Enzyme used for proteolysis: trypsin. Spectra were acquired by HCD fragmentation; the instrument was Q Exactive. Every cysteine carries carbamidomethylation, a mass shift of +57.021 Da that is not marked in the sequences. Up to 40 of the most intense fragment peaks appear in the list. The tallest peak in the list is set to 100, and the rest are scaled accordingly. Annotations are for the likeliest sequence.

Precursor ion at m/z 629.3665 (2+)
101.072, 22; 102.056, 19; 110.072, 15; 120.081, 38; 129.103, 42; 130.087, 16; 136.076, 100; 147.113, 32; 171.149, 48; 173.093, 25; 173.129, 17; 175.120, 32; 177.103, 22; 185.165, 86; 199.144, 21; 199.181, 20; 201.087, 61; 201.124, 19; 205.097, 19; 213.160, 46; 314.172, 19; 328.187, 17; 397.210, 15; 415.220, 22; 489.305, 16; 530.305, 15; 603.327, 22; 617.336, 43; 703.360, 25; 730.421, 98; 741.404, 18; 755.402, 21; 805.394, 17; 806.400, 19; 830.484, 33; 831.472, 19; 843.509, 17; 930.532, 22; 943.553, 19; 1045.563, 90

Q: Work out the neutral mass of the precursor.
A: The calculation (m/z − 1.00728) × 2 returns 1256.718 Da.

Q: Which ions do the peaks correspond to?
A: 101.07 immonium Q, 175.12 y1, 185.17 a2, 213.16 b2, 328.19 b3, 397.21 b4-H2O, 415.22 b4, 530.31 y4, 617.34 y5, 730.42 y6, 843.51 y7, 930.53 y8, 1045.56 y9

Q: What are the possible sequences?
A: IVDSILSQNLR
Est. probability: 90%

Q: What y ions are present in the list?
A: y1, y4, y5, y6, y7, y8 and y9.

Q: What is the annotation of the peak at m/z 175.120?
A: Assignment for m/z 175.120: y1, i.e. the last residue (R), charge 1+.

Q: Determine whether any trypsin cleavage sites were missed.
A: No site was missed.

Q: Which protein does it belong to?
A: Nucleoporin NUP120 (NUP120, P35729), residues 944 to 954.